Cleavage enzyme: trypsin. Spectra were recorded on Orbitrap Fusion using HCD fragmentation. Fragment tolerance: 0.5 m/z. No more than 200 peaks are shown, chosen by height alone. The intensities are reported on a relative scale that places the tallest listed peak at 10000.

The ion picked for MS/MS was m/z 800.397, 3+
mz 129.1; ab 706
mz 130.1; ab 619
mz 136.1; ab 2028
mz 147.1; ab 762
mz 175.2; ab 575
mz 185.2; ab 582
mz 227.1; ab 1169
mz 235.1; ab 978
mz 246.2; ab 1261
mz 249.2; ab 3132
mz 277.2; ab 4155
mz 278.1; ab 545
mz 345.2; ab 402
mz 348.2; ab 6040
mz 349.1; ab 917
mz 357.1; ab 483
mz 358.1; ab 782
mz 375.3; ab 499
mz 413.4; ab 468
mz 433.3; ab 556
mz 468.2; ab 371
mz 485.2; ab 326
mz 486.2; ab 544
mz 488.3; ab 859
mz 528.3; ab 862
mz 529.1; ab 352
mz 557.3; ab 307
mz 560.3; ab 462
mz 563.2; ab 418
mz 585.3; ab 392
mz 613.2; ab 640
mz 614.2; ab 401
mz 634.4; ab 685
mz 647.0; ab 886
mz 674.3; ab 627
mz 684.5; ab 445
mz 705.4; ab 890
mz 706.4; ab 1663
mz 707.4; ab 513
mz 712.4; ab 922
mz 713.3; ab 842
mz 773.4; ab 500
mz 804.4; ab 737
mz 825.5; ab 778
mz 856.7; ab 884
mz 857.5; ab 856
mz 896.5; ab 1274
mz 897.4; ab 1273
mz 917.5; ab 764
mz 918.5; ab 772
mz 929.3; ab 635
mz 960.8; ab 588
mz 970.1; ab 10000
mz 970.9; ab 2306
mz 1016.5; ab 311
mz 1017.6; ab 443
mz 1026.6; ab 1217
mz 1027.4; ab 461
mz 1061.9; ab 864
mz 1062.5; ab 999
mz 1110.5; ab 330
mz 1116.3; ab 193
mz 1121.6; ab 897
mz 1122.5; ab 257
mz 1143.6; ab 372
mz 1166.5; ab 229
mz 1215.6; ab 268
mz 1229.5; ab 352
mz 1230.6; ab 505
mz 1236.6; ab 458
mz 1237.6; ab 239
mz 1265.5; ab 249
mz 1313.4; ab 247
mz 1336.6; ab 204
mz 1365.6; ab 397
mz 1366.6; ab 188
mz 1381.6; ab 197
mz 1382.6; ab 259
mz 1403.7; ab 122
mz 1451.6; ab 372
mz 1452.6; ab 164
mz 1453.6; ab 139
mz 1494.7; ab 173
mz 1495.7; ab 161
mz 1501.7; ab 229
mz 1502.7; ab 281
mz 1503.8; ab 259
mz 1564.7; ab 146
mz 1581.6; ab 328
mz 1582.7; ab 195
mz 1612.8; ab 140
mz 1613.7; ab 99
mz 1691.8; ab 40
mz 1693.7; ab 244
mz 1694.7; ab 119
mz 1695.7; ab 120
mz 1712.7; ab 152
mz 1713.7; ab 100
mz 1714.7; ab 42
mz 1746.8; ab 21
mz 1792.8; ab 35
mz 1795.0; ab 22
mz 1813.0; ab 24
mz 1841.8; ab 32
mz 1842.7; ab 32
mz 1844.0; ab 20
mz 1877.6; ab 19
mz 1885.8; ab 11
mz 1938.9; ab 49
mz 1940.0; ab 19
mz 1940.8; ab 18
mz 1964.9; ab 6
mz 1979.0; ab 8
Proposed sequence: IYALPEMSEEDGYKVADLEVK
Assignment confidence: 99%
Alternative assignments: n/a
Mods: none
Formula: C107H167N23O37S
Theoretical neutral mass: 2398.1614 Da
Matched intensity: 54%
Cleavages seen: 17 of 20
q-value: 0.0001
Order not shown by the fragments: G12-K14, A16-D17
Assignments: y(1)-H2O (129.1), imm Y (136.1), y(1) (147.1), y(2) (246.2), a(2) (249.2), b(2) (277.2), b(3) (348.2), y(3)-H2O (357.1), y(3) (375.3), a(4) (433.3), y(4) (488.3), y(14) 3+ (528.3), y(5)-H2O (585.3), y(17) 3+ (647.0), y(6) (674.3), y(7) (773.4), y(15) 2+ (856.7), y(17) 2+ (970.1), b(9)-H2O (1016.5), y(18) 2+ (1026.6), y(19) 2+ (1062.5), y(10) (1121.6), y(10) isotope (1122.5), y(20) 2+ (1143.6), y(11) (1236.6), y(11) isotope (1237.6), y(12) (1365.6), y(12) isotope (1366.6), y(13) (1494.7), y(13) isotope (1495.7), y(14) (1581.6), y(14) isotope (1582.7), y(16) (1841.8), y(16) isotope (1842.7), y(17) (1938.9), y(17) isotope (1940.0)